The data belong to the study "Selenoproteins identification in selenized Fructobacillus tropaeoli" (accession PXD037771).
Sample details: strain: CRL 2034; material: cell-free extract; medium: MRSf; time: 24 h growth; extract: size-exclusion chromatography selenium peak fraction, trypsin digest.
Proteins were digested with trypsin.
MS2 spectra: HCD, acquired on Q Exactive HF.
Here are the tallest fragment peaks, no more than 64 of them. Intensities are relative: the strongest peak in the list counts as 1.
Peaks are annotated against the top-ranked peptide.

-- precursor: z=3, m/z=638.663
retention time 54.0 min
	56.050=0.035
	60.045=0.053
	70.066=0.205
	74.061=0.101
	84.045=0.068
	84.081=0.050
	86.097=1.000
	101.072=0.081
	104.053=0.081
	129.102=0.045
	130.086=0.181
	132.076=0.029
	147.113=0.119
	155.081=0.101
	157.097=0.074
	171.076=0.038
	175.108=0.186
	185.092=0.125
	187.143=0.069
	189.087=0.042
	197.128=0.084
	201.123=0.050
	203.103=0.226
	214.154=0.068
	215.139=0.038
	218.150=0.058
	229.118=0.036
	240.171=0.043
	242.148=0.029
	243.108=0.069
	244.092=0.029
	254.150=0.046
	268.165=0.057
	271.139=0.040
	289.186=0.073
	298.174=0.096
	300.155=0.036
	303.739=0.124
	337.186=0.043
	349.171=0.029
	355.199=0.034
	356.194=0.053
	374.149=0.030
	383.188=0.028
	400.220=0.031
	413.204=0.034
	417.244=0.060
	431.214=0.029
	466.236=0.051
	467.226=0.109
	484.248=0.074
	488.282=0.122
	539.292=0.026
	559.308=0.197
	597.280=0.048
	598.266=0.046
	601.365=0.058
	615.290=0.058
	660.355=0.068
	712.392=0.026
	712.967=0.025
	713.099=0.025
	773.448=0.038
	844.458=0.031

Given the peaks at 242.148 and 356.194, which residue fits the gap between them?
The difference is 114.046, which corresponds to asparagine (N), residue mass 114.043.

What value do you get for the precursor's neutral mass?
1912.967 Da, where the mass equals 3 times (m/z − 1.00728).

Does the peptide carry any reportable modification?
Modifications to report: none.

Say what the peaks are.
147.113: y1+ +K, 74.061: y1++, 218.150: y2+ +A, 289.186: y3+ +A, 417.244: y4+ +Q, 488.282: y5+ +A, 601.365: y6+ +L, 844.458: y8+ +DQ, 242.148: b2+ +QI, 356.194: b3+ +N, 484.248: b4+ +Q, 615.290: b5+ +M, 129.102: y1-H2O+, 130.086: y1-NH3+, 201.123: y2-NH3+, 400.220: y4-NH3+, 712.392: y7-NH3+, 466.236: b4-H2O+, 467.226: b4-NH3+, 597.280: b5-H2O+, 598.266: b5-NH3+, 101.072: a1+, 214.154: a2+, 155.081: internal PG, 171.076: internal ST-H2O, 189.087: internal ST, 243.108: internal NQ, 244.092: internal DQ, 268.165: internal PGL, 271.139: internal AQA, 355.199: internal PGLS, 374.149: internal NQM, 60.045: imm(S), 70.066: imm(P), 84.045: imm(Q-NH3), 84.081: imm(K-NH3), 86.097: imm(L/I), 104.053: imm(M)

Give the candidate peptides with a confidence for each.
QINQMPGLSTDQLAQAAK
Estimated confidence: confident, 99%
Alternative assignments: -